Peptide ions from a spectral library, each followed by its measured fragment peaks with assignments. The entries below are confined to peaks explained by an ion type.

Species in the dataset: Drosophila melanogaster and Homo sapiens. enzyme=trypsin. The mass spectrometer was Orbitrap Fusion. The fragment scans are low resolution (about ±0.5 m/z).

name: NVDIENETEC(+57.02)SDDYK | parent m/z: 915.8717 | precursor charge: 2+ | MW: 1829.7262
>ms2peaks
129.1	0.06 "y1-H2O"
147.1	0.10 "y1"
186.1	1.00 "a2"
197.1	0.06 "b2-NH3"
214.1	0.74 "b2"
310.2	0.22 "y2"
312.1	0.11 "b3-NH3"
329.1	0.82 "b3"
414.1	0.08 "a4"
425.1	0.11 "y3 or b4-NH3"
442.1	0.14 "b4"
443.1	0.04 "b4 M+1"
540.1	0.10 "y4"
571.1	0.08 "b5"
627.1	0.16 "y5"
668.4	0.04 "b6-NH3"
787.1	0.26 "y6"
788.2	0.08 "y6 M+1"
797.2	0.04 "b7-NH3"
814.3	0.06 "b7"
898.3	0.18 "b8-NH3 or y7-H2O"
999.3	0.10 "y8-H2O"
1017.2	0.34 "y8"
1018.2	0.11 "y8 M+1"
1128.3	0.05 "y9-H2O"
1146.2	0.11 "y9"
1147.2	0.05 "y9 M+1"
1260.3	0.09 "y10"
1261.3	0.04 "y10 M+1"
1617.4	0.04 "y13"
$$$$
Posterior probability: 99%

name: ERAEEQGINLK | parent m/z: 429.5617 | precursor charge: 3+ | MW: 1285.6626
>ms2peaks
129.1	1.00 "y1-H2O"
147.1	0.34 "y1"
258.1	0.11 "a2"
260.2	0.15 "y2"
268.1	0.11 "b2-H2O"
269.1	0.11 "b2-NH3"
286.2	0.18 "b2"
339.1	0.21 "b3-H2O"
357.2	0.18 "b3"
374.2	0.20 "y3"
468.2	0.17 "b4-H2O"
486.2	0.24 "b4"
487.3	0.14 "y4"
501.2	0.13 "y9++"
544.3	0.26 "y5"
545.3	0.10 "y5 M+1"
615.2	0.18 "b5"
$$$$
Posterior probability: 99%